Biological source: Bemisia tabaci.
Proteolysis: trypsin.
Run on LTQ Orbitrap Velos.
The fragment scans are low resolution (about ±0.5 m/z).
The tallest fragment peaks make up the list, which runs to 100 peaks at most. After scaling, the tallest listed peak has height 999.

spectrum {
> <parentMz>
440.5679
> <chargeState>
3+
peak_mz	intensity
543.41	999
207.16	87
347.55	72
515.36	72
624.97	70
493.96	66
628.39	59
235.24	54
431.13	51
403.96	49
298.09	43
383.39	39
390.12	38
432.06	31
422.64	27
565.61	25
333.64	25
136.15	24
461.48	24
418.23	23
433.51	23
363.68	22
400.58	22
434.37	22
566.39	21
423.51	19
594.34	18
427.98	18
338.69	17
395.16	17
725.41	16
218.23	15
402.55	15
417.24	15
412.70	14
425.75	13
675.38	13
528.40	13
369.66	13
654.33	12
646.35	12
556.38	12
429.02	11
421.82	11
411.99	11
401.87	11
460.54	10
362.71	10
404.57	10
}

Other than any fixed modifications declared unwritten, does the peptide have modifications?
No modification to report.

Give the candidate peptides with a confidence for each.
AYVDPVKAEEAK (prob. 95%)

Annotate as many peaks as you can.
ion	m/z
y9^2	493.96
y10^2	543.41
y11^2	624.97
b2	235.24
b8^2	422.64
b4-18	431.13
a2	207.16
imm(Y)	136.15

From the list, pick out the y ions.
y9, y10 and y11.

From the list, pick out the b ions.
b2 and b8.